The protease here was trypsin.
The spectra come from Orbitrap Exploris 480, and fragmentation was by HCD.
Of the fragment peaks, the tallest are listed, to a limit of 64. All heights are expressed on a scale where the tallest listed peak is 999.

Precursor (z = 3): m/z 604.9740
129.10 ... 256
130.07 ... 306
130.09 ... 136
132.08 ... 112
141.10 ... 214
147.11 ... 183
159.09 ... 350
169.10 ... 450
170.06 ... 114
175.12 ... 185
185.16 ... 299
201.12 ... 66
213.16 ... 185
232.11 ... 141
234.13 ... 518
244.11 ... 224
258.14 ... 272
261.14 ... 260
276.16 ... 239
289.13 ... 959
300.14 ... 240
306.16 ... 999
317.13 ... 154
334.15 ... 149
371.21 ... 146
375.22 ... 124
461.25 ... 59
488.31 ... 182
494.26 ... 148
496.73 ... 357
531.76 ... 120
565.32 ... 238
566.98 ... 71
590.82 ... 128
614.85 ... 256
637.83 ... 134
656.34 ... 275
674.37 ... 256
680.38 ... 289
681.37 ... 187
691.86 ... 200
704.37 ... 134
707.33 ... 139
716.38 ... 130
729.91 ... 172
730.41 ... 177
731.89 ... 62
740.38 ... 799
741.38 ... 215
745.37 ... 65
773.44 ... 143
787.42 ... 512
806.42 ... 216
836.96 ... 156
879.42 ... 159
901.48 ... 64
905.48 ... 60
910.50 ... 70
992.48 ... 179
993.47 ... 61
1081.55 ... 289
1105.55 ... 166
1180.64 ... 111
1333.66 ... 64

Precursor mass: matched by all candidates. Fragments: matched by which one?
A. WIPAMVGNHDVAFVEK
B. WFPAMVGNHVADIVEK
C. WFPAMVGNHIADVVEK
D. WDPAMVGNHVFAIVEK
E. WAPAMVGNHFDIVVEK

Answer: B
b and y ions that find a matching peak: 3 for A, 14 for B, 12 for C, 4 for D and 3 for E.

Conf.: firm, 99%
Assignments: 147.11 is y1, 276.16 is y2, 375.22 is y3, 488.31 is y4, 674.37 is y6, 773.44 is y7, 910.50 is y8, 1081.55 is y10, 1180.64 is y11, 590.82 is y11^2+, 656.34 is y12^2+, 691.86 is y13^2+, 740.38 is y14^2+, 334.15 is b2, 129.10 is y1-H2O, 130.09 is y1-NH3, 258.14 is y2-H2O, 306.16 is a2, 300.14 is PAM internal, 159.09 is imm(W)